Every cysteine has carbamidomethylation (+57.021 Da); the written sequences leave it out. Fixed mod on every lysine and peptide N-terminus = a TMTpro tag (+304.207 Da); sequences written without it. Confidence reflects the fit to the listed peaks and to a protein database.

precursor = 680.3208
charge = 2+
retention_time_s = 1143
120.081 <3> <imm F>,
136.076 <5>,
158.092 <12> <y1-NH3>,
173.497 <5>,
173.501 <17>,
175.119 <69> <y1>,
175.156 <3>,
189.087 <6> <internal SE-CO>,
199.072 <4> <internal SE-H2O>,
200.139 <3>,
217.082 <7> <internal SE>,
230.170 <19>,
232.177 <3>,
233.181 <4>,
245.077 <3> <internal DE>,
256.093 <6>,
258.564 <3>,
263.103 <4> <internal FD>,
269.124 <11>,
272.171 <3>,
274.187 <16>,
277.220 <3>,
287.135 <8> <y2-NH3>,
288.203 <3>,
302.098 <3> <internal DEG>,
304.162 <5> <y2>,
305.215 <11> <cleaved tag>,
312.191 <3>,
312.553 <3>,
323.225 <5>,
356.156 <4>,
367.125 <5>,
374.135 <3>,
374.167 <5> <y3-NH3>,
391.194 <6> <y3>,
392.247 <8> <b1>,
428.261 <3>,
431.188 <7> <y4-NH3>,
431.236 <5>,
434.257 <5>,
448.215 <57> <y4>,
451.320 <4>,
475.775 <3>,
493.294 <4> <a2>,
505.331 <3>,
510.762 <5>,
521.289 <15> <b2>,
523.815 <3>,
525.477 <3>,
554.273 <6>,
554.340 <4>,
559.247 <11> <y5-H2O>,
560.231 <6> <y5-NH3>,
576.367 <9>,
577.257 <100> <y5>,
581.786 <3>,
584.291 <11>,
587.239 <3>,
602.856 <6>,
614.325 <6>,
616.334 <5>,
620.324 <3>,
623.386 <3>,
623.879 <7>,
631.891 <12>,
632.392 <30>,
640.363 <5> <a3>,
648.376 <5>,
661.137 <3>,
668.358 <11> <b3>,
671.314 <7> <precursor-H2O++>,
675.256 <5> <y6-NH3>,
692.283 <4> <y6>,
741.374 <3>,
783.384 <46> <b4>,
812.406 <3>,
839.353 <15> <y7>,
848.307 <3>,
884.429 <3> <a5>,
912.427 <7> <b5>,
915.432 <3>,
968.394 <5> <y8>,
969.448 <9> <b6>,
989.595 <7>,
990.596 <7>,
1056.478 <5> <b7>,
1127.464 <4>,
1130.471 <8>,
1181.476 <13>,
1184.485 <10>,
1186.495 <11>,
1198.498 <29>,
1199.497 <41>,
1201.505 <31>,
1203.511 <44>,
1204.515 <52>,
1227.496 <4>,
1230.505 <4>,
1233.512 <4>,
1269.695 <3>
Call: SEFDEGSER (prob. 99%)
PTMs: only the fixed ones
Precursor error: -0.3 ppm
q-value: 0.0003
Source protein: 17S U2 SnRNP complex component HTATSF1 (Htatsf1, A6KSQ2)
Order not fixed by the main ion series: none

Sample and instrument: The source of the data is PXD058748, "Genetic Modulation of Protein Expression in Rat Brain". The analysed material came from Rattus norvegicus. Sample details: material: whole brain. Protease used: trypsin. The instrument was Orbitrap Fusion, and the fragmentation method was HCD.